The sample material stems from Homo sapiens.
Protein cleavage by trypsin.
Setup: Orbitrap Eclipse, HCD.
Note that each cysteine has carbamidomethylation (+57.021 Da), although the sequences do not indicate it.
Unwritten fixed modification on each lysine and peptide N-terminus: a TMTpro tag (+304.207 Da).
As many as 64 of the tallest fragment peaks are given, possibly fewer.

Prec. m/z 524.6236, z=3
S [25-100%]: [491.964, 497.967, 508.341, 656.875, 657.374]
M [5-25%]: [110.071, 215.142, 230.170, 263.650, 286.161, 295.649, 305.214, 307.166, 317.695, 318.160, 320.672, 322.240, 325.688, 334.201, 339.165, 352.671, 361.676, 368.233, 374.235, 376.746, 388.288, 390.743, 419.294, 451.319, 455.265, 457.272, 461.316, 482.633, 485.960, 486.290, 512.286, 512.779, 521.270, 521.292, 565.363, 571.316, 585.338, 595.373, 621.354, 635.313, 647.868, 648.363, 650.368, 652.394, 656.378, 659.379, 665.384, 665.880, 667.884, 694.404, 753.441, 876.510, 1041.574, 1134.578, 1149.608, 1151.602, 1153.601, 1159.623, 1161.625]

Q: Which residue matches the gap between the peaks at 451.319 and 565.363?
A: The residue mass of asparagine (N) is 114.043, which matches the gap of 114.044.

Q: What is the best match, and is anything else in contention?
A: RHS(ph)LENK - 99%

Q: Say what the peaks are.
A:
mz,ion
451.319,y1
565.363,y2
694.404,y3
461.316,b1
876.510,y5-98
334.201,b3-98(2+)
390.743,b4-98(2+)
455.265,b5-98(2+)
512.286,b6-98(2+)
491.964,precursor-98(3+)
110.071,imm(H)
305.214,whole tag

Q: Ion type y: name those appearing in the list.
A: y1, y2 and y3.

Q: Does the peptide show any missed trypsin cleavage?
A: Number missed: 1, directly after R1.